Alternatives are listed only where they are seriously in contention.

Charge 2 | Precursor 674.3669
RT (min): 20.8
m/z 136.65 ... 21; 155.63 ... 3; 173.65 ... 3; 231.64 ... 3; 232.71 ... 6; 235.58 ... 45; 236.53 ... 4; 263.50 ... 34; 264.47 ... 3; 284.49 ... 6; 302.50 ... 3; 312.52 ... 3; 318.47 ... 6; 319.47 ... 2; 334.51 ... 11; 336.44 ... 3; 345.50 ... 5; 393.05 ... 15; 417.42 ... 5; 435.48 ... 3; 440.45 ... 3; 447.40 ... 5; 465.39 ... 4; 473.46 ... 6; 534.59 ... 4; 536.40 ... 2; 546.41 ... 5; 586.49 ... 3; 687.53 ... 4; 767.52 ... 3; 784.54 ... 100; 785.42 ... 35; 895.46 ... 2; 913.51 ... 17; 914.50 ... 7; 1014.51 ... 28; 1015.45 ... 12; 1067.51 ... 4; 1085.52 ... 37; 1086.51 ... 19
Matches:
1. VYATEPTLQIGR (almost certain)
PTMs: none | Chemical formula: C60H98N16O19 | Theoretical neutral mass: 1346.7194 Da | Bonds covered: 8 of 11 | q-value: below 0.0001 | Observed mass: 1346.719 Da | Residues the ladder does not order: V1-Y2, I10-R12
Fragment matches:
263.50  b2
334.51  b3
345.50  y3
393.05  y7++
417.42  b4-H2O
435.48  b4
473.46  y4
536.40  a5
546.41  b5-H2O
586.49  y5
687.53  y6
767.52  y7-NH3
784.54  y7
785.42  y7 isotope
895.46  y8-H2O
913.51  y8
914.50  y8 isotope
1014.51  y9
1015.45  y9 isotope
1085.52  y10
1086.51  y10 isotope

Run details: The study's record names Drosophila melanogaster and Homo sapiens. Sample conditions: strain: S2. Digestion: trypsin. Mass spectrometer: Orbitrap Fusion. Fragment m/z values are accurate only to about 0.5.